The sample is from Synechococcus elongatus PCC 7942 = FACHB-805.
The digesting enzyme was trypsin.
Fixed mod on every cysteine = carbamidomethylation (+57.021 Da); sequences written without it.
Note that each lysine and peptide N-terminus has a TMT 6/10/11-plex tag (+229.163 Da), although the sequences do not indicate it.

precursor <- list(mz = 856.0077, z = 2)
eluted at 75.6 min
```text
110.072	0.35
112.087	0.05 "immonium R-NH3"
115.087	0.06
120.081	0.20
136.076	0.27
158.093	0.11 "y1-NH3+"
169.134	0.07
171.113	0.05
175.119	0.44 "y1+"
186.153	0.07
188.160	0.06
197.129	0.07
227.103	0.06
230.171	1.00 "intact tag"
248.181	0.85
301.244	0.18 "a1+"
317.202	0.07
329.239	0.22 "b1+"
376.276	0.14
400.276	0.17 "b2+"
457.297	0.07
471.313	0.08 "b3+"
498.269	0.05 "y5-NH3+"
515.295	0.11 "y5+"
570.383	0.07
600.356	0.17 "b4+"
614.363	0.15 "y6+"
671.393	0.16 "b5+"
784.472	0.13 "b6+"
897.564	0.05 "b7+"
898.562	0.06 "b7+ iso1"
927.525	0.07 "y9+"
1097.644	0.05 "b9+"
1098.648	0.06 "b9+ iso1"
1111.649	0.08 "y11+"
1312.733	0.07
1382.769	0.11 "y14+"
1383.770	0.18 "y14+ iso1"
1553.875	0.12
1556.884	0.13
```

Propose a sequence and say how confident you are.
VAAEAILAEVPVSGR
Est. probability: 99%